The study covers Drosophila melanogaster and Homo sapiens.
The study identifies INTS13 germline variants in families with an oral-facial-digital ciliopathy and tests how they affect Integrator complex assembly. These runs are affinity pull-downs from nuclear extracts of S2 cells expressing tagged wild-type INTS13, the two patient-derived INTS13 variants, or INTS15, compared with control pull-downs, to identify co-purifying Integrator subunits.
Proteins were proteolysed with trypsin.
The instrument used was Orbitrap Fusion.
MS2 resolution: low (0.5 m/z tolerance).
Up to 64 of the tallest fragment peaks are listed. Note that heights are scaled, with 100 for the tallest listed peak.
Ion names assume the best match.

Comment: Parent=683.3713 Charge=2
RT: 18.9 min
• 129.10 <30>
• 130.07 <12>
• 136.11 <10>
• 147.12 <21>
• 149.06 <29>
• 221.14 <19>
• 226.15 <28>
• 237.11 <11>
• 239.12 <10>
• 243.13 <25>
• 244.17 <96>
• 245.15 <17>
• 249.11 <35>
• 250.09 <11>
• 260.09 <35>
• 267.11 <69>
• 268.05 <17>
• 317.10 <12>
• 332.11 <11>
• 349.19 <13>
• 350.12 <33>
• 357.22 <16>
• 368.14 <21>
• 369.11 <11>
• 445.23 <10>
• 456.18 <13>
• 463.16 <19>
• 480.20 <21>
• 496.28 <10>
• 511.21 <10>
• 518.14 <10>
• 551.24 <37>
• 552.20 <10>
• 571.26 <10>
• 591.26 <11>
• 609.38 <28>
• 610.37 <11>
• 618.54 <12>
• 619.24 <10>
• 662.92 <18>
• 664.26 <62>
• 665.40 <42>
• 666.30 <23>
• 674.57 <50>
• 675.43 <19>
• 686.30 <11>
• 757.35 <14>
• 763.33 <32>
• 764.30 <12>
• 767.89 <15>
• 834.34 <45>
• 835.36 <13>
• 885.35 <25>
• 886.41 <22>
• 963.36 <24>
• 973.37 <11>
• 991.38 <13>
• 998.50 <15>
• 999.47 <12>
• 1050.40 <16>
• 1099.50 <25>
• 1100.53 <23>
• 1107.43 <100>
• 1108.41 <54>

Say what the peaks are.
* 244.17 = y2
* 267.11 = b2
* 674.57 = parent-H2O++
* 249.11 = b2-H2O
* 350.12 = b3-H2O
* 129.10 = y1-H2O
* 609.38 = b5
* 226.15 = y2-H2O
* 1099.50 = y10
* 885.35 = y8
* 368.14 = b3
* 147.12 = y1
* 463.16 = b4-H2O
* 357.22 = y3
* 998.50 = y9
* 757.35 = y7
* 991.38 = b9-H2O
* 999.47 = y9 iso1
* 591.26 = b5-H2O
* 686.30 = y6
* 610.37 = b5 iso1
* 571.26 = y5
* 239.12 = a2

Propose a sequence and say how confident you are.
{"EHTIQADLTLPK": "99%"}